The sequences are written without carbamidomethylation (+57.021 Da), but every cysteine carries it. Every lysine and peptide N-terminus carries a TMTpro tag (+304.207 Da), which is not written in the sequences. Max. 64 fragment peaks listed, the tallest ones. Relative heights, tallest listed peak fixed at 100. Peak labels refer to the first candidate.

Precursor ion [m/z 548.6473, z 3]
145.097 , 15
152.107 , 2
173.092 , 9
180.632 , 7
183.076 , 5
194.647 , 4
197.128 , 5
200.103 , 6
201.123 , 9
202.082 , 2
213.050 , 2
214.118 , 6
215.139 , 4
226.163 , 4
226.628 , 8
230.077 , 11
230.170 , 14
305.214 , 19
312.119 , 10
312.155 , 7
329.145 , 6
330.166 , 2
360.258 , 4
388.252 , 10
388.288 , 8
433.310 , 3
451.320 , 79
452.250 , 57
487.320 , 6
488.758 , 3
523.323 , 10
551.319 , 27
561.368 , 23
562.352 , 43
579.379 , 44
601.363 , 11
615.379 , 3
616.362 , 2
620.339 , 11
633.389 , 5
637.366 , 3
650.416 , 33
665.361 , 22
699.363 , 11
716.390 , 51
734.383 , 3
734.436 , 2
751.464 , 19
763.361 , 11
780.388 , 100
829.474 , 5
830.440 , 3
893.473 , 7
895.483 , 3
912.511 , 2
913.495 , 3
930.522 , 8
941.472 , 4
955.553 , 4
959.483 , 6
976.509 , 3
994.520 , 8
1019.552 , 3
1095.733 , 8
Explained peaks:
y1 +K 451.320
y1++ 226.163
y2 +Q 579.379
y3 +A 650.416
y4 +T 751.464
b1 +M(ox) 452.250
b2 +V 551.319
b3 +N 665.361
b4 +D 780.388
b5 +L 893.473
b6 +T 994.520
y1-H2O 433.310
y2-H2O 561.368
y2-NH3 562.352
y3-NH3 633.389
y4-NH3 734.436
b2-CH4SO 487.320
b3-CH4SO 601.363
b4-CH4SO 716.390
b4-NH3 763.361
b5-CH4SO 829.474
b6-CH4SO 930.522
b6-H2O 976.509
a2 523.323
a3 637.366
internal-TA-CO 145.097
internal-TA 173.092
internal-LT-H2O 197.128
internal-AQ 200.103
internal-ND-CO 202.082
internal-VN 214.118
internal-LT 215.139
internal-ND 230.077
internal-DLT-H2O 312.155
internal-VND 329.145
internal-DLT 330.166
cleaved tag 305.214
First choice: M(ox)VNDLTAQK
Confidence: 99%
Calculated monoisotopic mass: 1642.9209 Da; Intensity explained: 82%; Cleavages seen: 8 of 8; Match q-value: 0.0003; Protein's organism: Python bivittatus; Observed mass: 1642.920 Da; Order taken from the database: none

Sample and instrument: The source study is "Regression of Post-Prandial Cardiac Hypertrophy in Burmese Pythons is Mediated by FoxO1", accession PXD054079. Source species: Python bivittatus. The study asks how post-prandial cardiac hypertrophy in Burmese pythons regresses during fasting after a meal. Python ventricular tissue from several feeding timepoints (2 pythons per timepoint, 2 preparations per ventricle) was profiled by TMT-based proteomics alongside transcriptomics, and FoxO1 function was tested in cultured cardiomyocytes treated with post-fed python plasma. Sample conditions: material: heart ventricle tissue; mixed: pooled feeding timepoints (TMT multiplex). The enzyme used for digestion was trypsin. The data come from Q Exactive HF-X. These are deconvoluted peaks, so an ion of higher charge, the precursor included, can appear at its 1+ m/z.